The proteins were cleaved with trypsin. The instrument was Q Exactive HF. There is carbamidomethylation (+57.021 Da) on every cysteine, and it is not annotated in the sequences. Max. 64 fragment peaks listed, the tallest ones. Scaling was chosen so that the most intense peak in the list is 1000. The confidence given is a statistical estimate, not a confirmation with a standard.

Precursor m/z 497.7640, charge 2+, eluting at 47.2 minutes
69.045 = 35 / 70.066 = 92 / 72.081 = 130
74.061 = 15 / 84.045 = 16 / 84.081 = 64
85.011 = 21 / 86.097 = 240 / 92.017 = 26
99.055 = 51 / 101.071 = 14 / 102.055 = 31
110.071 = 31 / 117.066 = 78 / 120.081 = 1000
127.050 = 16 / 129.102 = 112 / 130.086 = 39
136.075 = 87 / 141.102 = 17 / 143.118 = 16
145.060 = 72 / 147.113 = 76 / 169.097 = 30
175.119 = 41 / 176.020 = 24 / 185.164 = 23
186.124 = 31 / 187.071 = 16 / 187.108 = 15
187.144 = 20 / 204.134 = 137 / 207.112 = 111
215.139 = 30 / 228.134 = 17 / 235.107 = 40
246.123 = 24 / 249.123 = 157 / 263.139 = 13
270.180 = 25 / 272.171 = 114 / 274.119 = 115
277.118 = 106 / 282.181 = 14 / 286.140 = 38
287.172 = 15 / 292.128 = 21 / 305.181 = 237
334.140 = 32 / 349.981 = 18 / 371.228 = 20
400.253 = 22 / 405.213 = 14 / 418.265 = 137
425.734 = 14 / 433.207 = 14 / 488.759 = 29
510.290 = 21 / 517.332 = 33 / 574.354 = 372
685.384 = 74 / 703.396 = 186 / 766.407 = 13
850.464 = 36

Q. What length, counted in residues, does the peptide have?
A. 10 residues in total.

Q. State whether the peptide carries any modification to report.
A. No reportable modification.

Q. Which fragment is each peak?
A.
147.113,y1
204.134,y2
305.181,y3
418.265,y4
517.332,y5
574.354,y6
703.396,y7
850.464,y8
425.734,y8 2+
145.060,b2
292.128,b3
129.102,y1-H2O
130.086,y1-NH3
186.124,y2-H2O
187.108,y2-NH3
287.172,y3-H2O
400.253,y4-H2O
685.384,y7-H2O
127.050,b2-H2O
274.119,b3-H2O
117.066,a2
488.759,p-H2O 2+
187.071,int EG
187.144,int LT-CO
207.112,int SF-CO
215.139,int LT
235.107,int SF
249.123,int FE-CO
270.180,int GVL
277.118,int FE
286.140,int EGV
334.140,int FEG
371.228,int GVLT
433.207,int FEGV
72.081,Imm-V
74.061,Imm-T
84.045,Imm-E-H2O
84.081,Imm-K-NH3
86.097,Imm-L/I
102.055,Imm-E
120.081,Imm-F

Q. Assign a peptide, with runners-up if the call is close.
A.
#1 GSFEGVLTGK | confident, 99%

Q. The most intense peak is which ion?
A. m/z 120.081: Imm-F, the immonium ion of phenylalanine.

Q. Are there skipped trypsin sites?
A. Missed sites: 0.

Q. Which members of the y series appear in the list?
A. y1, y2, y3, y4, y5, y6, y7 and y8.